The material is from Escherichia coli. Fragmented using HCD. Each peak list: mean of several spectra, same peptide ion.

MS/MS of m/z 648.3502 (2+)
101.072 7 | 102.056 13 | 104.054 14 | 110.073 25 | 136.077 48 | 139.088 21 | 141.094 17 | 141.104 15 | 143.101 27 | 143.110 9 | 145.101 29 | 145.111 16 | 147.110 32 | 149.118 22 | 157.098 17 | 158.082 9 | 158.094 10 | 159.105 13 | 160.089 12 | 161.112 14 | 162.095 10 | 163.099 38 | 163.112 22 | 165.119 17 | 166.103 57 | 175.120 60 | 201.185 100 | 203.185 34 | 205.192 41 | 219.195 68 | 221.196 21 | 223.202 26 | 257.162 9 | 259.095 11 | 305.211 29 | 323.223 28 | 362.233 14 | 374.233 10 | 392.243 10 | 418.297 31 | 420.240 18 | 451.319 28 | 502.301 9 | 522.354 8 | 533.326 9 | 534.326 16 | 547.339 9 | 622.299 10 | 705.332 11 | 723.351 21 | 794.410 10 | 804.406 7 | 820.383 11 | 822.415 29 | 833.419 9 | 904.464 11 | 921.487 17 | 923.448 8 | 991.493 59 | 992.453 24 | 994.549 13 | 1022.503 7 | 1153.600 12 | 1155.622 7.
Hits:
#1 [+304.2054]-SAAMEEVVR (confidence 0.90)
Calculated monoisotopic mass: 1294.6858 Da
Matched intensity: 16%
Organism: Escherichia coli
Matched peaks: 102.056 is immonium E; 104.054 is immonium M; 158.094 is y1-NH3; 175.120 is y1; 257.162 is y2-NH3; 305.211 is intact tag; 392.243 is b1; 502.301 is y4; 534.326 is b3; 794.410 is b5; 833.419 is y7; 904.464 is y8; 923.448 is b6; 1022.503 is b7